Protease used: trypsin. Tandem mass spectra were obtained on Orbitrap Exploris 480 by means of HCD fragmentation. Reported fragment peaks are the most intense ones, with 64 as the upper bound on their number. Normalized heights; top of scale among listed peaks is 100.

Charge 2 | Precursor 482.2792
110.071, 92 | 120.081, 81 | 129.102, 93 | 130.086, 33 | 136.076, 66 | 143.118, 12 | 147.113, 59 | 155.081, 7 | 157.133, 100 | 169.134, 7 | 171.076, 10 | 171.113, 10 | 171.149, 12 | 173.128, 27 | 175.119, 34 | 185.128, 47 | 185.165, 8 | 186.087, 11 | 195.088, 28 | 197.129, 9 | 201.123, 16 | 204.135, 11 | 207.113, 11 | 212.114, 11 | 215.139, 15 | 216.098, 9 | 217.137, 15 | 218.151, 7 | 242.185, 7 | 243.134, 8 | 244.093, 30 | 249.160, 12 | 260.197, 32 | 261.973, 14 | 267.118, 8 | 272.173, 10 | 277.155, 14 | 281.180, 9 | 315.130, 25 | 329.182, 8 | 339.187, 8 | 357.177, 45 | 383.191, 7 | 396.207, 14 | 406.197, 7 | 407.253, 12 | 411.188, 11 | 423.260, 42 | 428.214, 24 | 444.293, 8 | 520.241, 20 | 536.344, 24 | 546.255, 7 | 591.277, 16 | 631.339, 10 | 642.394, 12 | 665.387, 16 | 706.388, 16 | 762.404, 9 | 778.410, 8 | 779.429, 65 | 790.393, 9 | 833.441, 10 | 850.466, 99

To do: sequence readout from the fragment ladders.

Precursor record: m/z 482.2792 | charge 2+ | neutral mass 962.544 Da.

Here is the y series, read from the C-terminus and starting from water plus a proton (19.018):
y1 147.113: +128.095 = K
y2 260.197: +113.084 = L/I
y3 423.260: +163.063 = Y
y4 536.344: +113.084 = L/I
y5 665.387: +129.043 = E
y6 779.429: +114.042 = N
y7 850.466: +71.037 = A
From the last y ion up to MH+: 113.09 = L/I

b series (read from the N-terminus; start 1.007, a proton):
b2 185.128: +184.121 = a gap, perhaps A + L/I
b4 428.214: +243.086 = a gap, perhaps D + Q, or E + N, or G + W

Match: IANELYLK, calculated mass 962.544 Da. Telling L from I takes more than these masses.

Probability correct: 0.99
Marked peaks:
y1: 147.113
y2: 260.197
y3: 423.260
y4: 536.344
y5: 665.387
y6: 779.429
y7: 850.466
b2: 185.128
b4: 428.214
y1-H2O: 129.102
y1-NH3: 130.086
y2-H2O: 242.185
y6-NH3: 762.404
y7-NH3: 833.441
b4-NH3: 411.188
a2: 157.133
int(AN): 186.087
int(EL-CO): 215.139
int(NE-CO): 216.098
int(EL): 243.134
int(NE): 244.093
int(LY-CO): 249.160
int(LY): 277.155
int(ANE): 315.130
int(NEL): 357.177
int(ELY): 406.197
int(NELY): 520.241
imm. Y: 136.076